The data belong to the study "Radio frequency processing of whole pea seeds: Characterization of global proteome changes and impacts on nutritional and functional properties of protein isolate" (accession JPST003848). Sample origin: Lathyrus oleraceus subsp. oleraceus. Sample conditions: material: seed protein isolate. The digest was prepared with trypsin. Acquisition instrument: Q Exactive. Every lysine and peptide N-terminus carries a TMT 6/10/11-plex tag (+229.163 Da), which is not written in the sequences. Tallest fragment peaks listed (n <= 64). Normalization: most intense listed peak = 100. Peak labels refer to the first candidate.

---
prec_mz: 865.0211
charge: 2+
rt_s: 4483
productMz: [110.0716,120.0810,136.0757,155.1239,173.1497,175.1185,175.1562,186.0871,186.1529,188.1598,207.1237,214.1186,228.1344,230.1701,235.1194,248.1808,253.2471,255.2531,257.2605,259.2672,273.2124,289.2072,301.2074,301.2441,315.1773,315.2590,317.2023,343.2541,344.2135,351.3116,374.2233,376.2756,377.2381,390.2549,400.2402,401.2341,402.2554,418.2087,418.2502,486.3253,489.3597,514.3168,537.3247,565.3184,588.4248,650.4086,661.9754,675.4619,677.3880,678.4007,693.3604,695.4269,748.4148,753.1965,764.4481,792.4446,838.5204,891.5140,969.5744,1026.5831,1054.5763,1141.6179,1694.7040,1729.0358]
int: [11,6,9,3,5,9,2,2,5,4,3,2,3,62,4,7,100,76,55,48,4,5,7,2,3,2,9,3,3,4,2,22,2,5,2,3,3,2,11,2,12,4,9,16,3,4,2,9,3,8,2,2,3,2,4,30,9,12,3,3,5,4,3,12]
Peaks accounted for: {"y1": 376.2756, "y2": 489.3597, "y3": 588.4248, "y4": 675.4619, "y5": 838.5204, "b1": 317.2023, "b2": 418.2502, "b3": 565.3184, "b4": 678.4007, "b5": 792.4446, "b6": 891.5140, "b7": 1054.5763, "b8": 1141.6179, "b2-H2O": 400.2402, "a1": 289.2072, "a2": 390.2549, "a3": 537.3247, "a4": 650.4086, "a5": 764.4481, "a7": 1026.5831, "parent": 1729.0358, "imm(F)": 120.0810, "imm(Y)": 136.0757, "tag ion": 230.1701}
Assignment: STFLNVYSVLK
Match confidence: near certain
Other candidates: none found
Matched intensity: 40%; From protein: Glycerol channel (KIW84_014731, A0A9D5BNV2); Position in protein: 6-16; Species: Pisum sativum